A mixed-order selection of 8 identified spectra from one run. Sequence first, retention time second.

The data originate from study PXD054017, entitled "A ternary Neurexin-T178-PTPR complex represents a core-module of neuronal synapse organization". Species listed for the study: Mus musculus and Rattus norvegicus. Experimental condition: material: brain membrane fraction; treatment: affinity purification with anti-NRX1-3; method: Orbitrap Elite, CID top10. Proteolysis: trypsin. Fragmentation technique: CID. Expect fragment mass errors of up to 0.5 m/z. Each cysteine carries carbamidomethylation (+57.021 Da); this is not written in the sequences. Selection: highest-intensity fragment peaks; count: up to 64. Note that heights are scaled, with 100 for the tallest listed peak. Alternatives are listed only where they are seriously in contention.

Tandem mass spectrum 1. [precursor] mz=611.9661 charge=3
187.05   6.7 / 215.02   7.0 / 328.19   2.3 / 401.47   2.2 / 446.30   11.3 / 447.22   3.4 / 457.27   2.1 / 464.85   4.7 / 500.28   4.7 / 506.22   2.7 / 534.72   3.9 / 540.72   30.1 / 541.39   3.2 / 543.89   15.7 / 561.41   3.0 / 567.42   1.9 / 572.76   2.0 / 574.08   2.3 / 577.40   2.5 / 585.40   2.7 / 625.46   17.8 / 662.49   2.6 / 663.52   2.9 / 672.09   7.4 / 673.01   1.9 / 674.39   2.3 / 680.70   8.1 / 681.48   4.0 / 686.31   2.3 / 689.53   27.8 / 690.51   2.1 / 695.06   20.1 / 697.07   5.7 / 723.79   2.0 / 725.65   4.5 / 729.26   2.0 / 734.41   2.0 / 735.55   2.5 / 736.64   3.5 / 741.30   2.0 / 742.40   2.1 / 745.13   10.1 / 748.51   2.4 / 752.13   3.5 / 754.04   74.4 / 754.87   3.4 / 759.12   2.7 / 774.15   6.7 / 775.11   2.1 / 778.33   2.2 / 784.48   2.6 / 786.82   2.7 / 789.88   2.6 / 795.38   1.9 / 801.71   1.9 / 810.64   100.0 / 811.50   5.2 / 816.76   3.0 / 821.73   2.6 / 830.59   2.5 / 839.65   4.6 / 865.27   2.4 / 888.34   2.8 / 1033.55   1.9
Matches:
1) DVIEQYSAGHLDMLSR, firm, 99%
Ion assignments:
| m/z | ion |
|---|---|
| 187.05 | a2 |
| 215.02 | b2 |
| 328.19 | b3 |
| 457.27 | b4 |
| 464.85 | y8++ |
| 500.28 | y9++ |
| 506.22 | y4 |
| 540.72 | y14+++ |
| 543.89 | y10++ |
| 585.40 | b5 |
| 625.46 | y11++ |
| 680.70 | y12-H2O++ or y12-NH3++ |
| 689.53 | y12++ |
| 734.41 | y6 |
| 745.13 | y13-H2O++ |
| 748.51 | b6 |
| 754.04 | y13++ |
| 810.64 | y14++ |
| 830.59 | b15++ |
Eluted at 59.3 min

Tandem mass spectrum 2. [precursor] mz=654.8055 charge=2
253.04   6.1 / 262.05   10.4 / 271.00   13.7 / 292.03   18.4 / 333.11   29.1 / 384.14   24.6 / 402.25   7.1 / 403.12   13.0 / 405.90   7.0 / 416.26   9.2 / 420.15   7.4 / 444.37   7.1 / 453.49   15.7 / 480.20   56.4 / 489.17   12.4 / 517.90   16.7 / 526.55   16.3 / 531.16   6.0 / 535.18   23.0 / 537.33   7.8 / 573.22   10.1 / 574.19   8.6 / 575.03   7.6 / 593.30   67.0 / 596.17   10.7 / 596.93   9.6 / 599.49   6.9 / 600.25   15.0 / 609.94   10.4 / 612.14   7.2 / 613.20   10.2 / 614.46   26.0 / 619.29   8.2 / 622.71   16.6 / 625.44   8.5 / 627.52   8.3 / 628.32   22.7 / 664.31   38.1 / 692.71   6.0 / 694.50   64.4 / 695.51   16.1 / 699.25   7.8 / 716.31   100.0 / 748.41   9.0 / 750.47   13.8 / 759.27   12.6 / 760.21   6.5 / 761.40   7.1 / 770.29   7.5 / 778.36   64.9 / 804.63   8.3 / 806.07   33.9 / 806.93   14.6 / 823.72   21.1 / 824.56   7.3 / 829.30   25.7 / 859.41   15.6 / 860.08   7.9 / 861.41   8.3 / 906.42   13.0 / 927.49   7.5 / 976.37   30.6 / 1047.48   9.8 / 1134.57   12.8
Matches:
1) [Gln->pyro-Glu]-QQYQNALM[Oxidation]ASR, firm, 99%
Ion assignments:
| m/z | ion |
|---|---|
| 262.05 | y2 |
| 333.11 | y3 |
| 403.12 | b3 |
| 480.20 | y4 |
| 531.16 | b4 |
| 535.18 | y9++ |
| 593.30 | y5 |
| 599.49 | y10++ |
| 664.31 | y6 |
| 699.25 | b6-NH3 |
| 716.31 | b6 |
| 761.40 | y7-NH3 |
| 778.36 | y7 |
| 829.30 | b7 |
| 906.42 | y8 |
| 976.37 | b8 |
| 1047.48 | b9 |
| 1134.57 | b10 |
Eluted at 38.5 min

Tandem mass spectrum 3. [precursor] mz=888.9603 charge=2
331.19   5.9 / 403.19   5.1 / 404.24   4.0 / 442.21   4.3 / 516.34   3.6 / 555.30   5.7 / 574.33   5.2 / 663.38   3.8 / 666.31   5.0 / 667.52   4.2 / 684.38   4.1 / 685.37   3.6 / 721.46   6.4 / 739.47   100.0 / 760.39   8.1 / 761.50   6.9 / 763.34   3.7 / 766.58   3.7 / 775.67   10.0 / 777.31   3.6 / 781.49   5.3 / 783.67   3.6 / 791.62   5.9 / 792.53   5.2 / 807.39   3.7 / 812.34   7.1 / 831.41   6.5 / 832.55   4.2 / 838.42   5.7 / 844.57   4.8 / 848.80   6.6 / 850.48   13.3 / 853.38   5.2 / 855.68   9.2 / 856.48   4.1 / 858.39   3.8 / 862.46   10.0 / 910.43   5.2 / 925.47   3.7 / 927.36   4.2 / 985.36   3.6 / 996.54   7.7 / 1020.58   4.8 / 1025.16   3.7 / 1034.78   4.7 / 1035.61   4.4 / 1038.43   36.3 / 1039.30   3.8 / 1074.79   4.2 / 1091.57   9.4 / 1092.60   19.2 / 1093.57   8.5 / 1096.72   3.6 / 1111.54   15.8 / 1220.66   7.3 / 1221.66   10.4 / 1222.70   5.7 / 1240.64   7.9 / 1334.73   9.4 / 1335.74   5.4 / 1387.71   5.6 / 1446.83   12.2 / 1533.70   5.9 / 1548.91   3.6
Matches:
1) LIYFEDEQPPTLSPK, firm, 99%
Ion assignments:
| m/z | ion |
|---|---|
| 331.19 | y3 |
| 666.31 | b5 |
| 721.46 | y7-H2O |
| 739.47 | y7 |
| 763.34 | b6-H2O |
| 775.67 | y13++ |
| 781.49 | b6 |
| 850.48 | y8-NH3 |
| 910.43 | b7 |
| 996.54 | y9 |
| 1020.58 | b8-H2O |
| 1038.43 | b8 |
| 1039.30 | b8 M+1 |
| 1111.54 | y10 |
| 1240.64 | y11 |
| 1387.71 | y12 |
| 1446.83 | b12 |
Eluted at 59.4 min

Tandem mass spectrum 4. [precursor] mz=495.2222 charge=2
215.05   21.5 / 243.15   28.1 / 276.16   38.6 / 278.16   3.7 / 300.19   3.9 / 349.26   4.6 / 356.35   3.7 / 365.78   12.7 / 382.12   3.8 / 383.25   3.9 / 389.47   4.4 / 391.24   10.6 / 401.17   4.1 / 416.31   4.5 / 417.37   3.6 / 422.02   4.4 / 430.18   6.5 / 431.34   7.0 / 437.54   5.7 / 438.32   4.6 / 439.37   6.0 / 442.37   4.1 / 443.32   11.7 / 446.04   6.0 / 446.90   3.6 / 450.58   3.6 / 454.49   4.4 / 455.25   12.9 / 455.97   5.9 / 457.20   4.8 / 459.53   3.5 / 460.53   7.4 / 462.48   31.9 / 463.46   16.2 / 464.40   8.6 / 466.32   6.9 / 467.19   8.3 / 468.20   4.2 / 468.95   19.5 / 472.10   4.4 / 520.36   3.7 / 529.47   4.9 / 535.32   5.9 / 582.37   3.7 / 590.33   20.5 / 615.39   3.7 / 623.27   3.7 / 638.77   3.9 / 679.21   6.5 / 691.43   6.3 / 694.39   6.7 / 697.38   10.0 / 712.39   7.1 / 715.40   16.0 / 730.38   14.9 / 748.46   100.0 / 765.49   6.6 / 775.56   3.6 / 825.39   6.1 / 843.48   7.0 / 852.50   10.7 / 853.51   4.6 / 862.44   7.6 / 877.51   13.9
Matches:
1) HSDDSVAMK, firm, 98%
Ion assignments:
| m/z | ion |
|---|---|
| 278.16 | y2 |
| 349.26 | y3 |
| 431.34 | y4-NH3 |
| 455.25 | b4 |
| 535.32 | y5 |
| 623.27 | b6-H2O |
| 694.39 | b7-H2O |
| 712.39 | b7 |
| 748.46 | y7-NH3 |
| 765.49 | y7 |
| 825.39 | b8-H2O |
| 843.48 | b8 |
| 852.50 | y8 |
| 853.51 | y8 M+1 |
Eluted at 11.3 min

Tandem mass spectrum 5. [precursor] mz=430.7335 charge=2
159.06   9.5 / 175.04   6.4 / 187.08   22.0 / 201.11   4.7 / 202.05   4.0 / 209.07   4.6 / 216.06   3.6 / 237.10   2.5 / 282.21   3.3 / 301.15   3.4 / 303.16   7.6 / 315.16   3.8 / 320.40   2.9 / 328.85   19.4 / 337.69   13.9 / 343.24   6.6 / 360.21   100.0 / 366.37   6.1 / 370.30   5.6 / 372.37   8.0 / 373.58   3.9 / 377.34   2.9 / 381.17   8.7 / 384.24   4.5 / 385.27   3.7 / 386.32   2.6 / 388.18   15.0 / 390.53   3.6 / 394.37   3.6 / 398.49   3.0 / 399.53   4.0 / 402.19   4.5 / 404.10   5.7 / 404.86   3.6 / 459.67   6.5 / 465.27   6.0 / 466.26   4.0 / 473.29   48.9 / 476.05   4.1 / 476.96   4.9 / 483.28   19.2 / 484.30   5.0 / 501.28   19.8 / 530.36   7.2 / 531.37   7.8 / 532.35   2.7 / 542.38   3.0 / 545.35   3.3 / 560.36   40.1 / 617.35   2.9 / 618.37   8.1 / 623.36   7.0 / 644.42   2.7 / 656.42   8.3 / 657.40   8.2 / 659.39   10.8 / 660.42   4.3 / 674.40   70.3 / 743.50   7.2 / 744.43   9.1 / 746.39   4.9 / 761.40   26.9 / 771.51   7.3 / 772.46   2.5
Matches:
1) VSNSLGQR, firm, 99%
Ion assignments:
| m/z | ion |
|---|---|
| 159.06 | a2 |
| 175.04 | y1 |
| 187.08 | b2 |
| 301.15 | b3 |
| 303.16 | y2 |
| 328.85 | y6-H2O++ |
| 337.69 | y6++ |
| 360.21 | y3 |
| 372.37 | y7-H2O++ |
| 381.17 | y7++ |
| 388.18 | b4 |
| 473.29 | y4 |
| 483.28 | b5-H2O |
| 501.28 | b5 |
| 542.38 | y5-H2O |
| 560.36 | y5 |
| 656.42 | y6-H2O |
| 674.40 | y6 |
| 744.43 | y7-NH3 |
| 761.40 | y7 |
Eluted at 14.1 min

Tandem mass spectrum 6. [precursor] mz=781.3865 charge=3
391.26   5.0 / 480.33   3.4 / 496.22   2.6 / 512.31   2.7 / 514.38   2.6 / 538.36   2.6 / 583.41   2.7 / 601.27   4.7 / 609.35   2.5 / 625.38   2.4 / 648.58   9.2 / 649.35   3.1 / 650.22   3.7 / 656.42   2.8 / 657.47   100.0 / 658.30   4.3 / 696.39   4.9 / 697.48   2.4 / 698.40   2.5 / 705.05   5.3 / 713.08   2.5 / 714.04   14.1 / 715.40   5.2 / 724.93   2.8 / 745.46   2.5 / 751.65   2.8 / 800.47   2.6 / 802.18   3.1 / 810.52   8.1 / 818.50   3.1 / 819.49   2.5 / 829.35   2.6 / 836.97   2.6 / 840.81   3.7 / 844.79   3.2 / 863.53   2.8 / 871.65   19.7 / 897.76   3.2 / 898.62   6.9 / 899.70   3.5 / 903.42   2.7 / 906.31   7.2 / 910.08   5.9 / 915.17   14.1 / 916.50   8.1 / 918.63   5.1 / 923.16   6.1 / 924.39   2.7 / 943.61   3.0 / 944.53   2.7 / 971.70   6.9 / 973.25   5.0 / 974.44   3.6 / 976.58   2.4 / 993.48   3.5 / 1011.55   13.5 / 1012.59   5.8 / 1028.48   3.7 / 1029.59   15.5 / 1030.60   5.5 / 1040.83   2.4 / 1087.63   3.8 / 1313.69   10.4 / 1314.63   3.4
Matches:
1) TSVLLSWEIPENYNSAM[Oxidation]PFK, firm, 99%
Ion assignments:
| m/z | ion |
|---|---|
| 391.26 | y3 |
| 514.38 | b5 |
| 538.36 | y4 |
| 583.41 | b6-H2O |
| 601.27 | b6 |
| 609.35 | y5 |
| 648.58 | y11-H2O++ |
| 657.47 | y11++ |
| 696.39 | y6 |
| 697.48 | y6 M+1 |
| 714.04 | y12++ |
| 810.52 | y7 |
| 871.65 | y14++ |
| 915.17 | y15++ |
| 916.50 | b8 |
| 971.70 | y16++ |
| 1011.55 | b9-H2O |
| 1012.59 | b9-H2O M+1 |
| 1029.59 | b9 |
| 1030.60 | b9 M+1 |
| 1087.63 | y9 |
| 1313.69 | y11 |
| 1314.63 | y11 M+1 |
Eluted at 73.7 min

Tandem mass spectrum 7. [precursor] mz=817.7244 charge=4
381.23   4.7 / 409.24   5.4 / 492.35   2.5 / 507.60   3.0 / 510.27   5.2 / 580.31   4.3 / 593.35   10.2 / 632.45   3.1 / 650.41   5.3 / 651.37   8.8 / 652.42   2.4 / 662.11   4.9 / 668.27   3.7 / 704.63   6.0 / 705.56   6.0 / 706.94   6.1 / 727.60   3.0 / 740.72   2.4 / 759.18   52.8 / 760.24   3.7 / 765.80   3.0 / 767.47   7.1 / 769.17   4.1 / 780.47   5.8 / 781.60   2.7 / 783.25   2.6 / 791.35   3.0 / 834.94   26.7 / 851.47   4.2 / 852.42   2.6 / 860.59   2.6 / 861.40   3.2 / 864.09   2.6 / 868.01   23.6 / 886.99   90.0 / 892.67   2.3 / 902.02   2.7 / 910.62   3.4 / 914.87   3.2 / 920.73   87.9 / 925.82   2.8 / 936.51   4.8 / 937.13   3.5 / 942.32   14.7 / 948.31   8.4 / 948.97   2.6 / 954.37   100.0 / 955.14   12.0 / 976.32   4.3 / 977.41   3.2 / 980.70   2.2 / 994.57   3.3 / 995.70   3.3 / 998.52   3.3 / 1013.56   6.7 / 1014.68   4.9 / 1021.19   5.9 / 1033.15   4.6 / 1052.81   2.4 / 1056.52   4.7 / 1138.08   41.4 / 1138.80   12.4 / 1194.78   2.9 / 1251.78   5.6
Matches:
1) [Gln->pyro-Glu]-QPSITTGVNIPIITELAKPGKLPLVSVNQEK, firm, 98%
Ion assignments:
| m/z | ion |
|---|---|
| 409.24 | b4 |
| 510.27 | b5 |
| 593.35 | b6-H2O |
| 651.37 | b7-NH3 or y18+++ |
| 668.27 | b7 |
| 759.18 | y21+++ |
| 767.47 | b8 |
| 834.94 | y23+++ |
| 868.01 | y24+++ |
| 886.99 | y25+++ |
| 948.31 | y27-H2O+++ or y27-NH3+++ |
| 954.37 | y27+++ |
| 994.57 | b10 |
| 1013.56 | y9 |
| 1014.68 | y9 M+1 |
| 1138.08 | y21++ |
Eluted at 78.9 min

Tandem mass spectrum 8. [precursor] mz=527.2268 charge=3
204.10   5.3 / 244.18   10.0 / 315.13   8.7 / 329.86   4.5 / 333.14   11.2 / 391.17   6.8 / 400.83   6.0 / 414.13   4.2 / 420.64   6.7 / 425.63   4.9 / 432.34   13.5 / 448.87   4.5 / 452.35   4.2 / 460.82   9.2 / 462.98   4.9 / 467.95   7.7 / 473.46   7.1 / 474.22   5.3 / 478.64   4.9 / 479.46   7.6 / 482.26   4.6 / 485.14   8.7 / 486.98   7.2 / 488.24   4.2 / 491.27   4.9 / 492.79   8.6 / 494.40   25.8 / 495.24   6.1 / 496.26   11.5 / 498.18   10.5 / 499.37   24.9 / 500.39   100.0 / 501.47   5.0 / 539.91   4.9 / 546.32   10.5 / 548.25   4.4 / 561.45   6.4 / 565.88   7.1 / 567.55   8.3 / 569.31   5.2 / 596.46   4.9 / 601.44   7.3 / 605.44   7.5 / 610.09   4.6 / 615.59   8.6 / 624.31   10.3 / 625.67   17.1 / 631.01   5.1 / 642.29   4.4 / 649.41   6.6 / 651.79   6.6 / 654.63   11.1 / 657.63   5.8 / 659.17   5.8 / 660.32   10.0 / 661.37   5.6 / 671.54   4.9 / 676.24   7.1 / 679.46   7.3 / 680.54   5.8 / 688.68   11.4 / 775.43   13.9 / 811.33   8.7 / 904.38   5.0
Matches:
1) GKDCSQEDNNVEGK, firm, 99%
Ion assignments:
| m/z | ion |
|---|---|
| 204.10 | y2 |
| 315.13 | y3-H2O |
| 333.14 | y3 |
| 432.34 | y4 |
| 460.82 | b8++ |
| 546.32 | y5 |
| 548.25 | b5 |
| 624.31 | b11++ |
| 642.29 | y6-H2O |
| 660.32 | y6 |
| 661.37 | y6 M+1 |
| 676.24 | b6 |
| 688.68 | b12++ or y12-H2O++ |
| 775.43 | y7 |
| 904.38 | y8 |
Eluted at 8.5 min